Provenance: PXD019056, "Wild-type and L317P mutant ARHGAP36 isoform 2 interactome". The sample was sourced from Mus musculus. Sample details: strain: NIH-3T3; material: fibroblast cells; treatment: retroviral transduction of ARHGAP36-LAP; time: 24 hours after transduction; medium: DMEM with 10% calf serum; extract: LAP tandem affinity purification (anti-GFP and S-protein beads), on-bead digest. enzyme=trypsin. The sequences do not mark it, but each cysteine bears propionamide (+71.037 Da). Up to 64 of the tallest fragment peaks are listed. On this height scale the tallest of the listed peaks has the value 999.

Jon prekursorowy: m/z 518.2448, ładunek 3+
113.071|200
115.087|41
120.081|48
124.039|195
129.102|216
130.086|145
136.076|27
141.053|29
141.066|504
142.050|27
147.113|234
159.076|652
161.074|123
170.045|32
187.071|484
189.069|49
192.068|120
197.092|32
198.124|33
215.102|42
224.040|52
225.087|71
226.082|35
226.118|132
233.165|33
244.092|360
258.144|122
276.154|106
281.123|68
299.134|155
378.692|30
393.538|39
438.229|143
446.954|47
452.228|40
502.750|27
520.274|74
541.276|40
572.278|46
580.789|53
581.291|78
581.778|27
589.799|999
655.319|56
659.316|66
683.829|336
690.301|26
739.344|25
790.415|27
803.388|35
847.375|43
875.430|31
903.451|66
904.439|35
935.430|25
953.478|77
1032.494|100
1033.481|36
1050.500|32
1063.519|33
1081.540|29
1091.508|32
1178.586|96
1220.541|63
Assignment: GEGMPQYRNPFEK
Assignment confidence: 0.99
Mods: none; Formula: C68H101N19O21S; Monoisotopic mass: 1551.7140 Da; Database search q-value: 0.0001; Species: Mus musculus; Neutral mass: 1551.713 Da; Residues whose order the peaks leave open: G1-E2, R8-N9, P10-F11
Fragment ions: y9²⁺ = 589.80; a2 = 159.08; b2 = 187.07; b3 = 244.09; y11²⁺ = 683.83; y1 = 147.11; y1-H2O = 129.10; y1-NH3 = 130.09; internal PQ = 226.12; internal GM-CO = 161.07; y2-H2O = 258.14; y2 = 276.15; y9 = 1178.59; y9-NH3²⁺ = 581.29; y7 = 953.48; y4 = 520.27; y10²⁺ = 655.32; y9-H2O²⁺ = 580.79; internal GM = 189.07; F immonium = 120.08; y8²⁺ = 541.28; b3-H2O = 226.08; y8-H2O = 1063.52; internal PQ-CO = 198.12; y8 = 1081.54; Y immonium = 136.08; y6 = 790.42; y12-H2O²⁺ = 739.34